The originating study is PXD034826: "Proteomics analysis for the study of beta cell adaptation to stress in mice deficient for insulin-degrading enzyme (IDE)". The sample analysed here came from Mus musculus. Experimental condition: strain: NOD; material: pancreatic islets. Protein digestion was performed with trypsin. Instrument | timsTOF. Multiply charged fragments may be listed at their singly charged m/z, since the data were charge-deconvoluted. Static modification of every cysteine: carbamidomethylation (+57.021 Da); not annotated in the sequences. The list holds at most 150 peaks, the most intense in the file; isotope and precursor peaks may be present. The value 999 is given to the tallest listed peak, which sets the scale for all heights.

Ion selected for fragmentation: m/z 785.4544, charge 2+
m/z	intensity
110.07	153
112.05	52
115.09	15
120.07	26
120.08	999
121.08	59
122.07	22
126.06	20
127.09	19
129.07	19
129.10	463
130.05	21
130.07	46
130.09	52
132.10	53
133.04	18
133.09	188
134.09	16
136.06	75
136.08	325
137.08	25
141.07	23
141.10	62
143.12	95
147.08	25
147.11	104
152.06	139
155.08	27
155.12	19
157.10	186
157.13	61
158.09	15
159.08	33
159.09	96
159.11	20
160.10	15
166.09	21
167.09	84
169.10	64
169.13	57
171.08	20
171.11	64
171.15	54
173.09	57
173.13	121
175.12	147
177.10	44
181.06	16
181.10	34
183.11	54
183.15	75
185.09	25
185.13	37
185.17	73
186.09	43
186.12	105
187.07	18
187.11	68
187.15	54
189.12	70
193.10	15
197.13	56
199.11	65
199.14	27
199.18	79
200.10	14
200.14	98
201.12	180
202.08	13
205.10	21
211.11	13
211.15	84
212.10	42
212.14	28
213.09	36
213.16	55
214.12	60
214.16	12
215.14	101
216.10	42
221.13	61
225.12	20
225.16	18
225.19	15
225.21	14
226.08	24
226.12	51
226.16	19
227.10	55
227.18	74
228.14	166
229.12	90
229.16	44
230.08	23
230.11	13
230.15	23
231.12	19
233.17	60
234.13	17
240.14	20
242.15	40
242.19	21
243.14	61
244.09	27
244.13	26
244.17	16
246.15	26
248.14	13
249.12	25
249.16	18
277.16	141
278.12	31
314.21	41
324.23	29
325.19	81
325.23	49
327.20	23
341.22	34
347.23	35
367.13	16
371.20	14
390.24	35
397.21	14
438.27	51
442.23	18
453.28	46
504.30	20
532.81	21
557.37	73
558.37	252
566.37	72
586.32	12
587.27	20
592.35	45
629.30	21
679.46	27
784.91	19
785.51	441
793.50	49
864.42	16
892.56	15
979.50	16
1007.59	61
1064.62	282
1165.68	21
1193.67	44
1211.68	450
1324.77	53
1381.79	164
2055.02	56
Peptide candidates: {"KPNLILNVDGFIGVA": "99%"}
Mods: none
Elemental formula: C73H120N18O20
Theoretical neutral mass: 1568.8926 Da
Error: +1.0 ppm
Intensity explained: 29%
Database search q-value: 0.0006
Source protein: ATP-citrate synthase (Acly, Q91V92)
Protein positions: 1008-1022
Organism: Mus musculus
Cleavage: one end was not made by the enzyme
Fragment ions:
- 189.12: y2
- 246.15: y3
- 226.16: b2
- 453.28: b4
- 566.37: b5
- 679.46: b6
- 793.50: b7
- 892.56: b8
- 1007.59: b9
- 504.30: b9 2+
- 1064.62: b10
- 532.81: b10 2+
- 1211.68: b11
- 1324.77: b12
- 1381.79: b13
- 171.11: y2-H2O
- 228.14: y3-H2O
- 341.22: y4-H2O
- 438.27: b8-NH3 2+
- 1193.67: b11-H2O
- 325.19: int PNL
- 327.20: int LNV
- 442.23: int LNVD
- 120.08: imm. F
- 121.08: imm. F isotope